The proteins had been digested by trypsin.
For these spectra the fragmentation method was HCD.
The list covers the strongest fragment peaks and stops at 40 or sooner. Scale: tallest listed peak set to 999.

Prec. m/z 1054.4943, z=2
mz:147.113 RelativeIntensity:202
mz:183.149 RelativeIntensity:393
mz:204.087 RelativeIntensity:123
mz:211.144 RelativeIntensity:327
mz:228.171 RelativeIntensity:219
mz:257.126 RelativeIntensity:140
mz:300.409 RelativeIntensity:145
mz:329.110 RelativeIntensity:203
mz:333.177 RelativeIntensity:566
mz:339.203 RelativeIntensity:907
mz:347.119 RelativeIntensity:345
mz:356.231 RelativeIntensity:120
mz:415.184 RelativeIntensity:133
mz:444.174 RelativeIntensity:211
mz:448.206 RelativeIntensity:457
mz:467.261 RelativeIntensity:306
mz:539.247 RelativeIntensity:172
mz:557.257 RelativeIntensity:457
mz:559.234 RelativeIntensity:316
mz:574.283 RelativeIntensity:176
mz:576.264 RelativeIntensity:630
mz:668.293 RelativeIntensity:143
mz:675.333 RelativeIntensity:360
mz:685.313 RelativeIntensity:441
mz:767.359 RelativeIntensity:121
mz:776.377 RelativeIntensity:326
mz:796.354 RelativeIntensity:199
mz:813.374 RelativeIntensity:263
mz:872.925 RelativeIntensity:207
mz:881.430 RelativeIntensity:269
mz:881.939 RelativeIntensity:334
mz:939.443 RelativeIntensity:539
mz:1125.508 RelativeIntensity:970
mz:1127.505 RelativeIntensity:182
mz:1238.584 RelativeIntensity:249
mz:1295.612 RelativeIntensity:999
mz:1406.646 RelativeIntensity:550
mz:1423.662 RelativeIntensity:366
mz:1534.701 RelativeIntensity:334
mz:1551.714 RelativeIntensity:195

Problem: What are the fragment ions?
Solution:
mz,ion
147.113,y1 +K
333.177,y3 +GE
448.206,y4 +D
576.264,y5 +Q
675.333,y6 +V
776.377,y7 +T
939.443,y8 +Y
1125.508,y10 +AD
1238.584,y11 +I
1295.612,y12 +G
1423.662,y13 +Q
1551.714,y14 +Q
881.430,y16^2 +PL
347.119,b4
444.174,b5 +P
557.257,b6 +L
685.313,b7 +Q
813.374,b8 +Q
559.234,y5-NH3
1406.646,y13-NH3
1534.701,y14-NH3
767.359,y14-H2O^2
872.925,y16-NH3^2
329.110,b4-H2O
539.247,b6-H2O
668.293,b7-NH3
796.354,b8-NH3
183.149,internal-PL-CO
211.144,internal-PL
257.126,internal-QQ
339.203,internal-PLQ
467.261,internal-PLQQ
881.939,y16^2 iso1

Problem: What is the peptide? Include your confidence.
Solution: SGSDPLQQGIADYTVQDGEK - 0.99

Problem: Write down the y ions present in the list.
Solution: y1, y3, y4, y5, y6, y7, y8, y10, y11, y12, y13, y14 and y16.

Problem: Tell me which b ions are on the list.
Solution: b4, b5, b6, b7 and b8.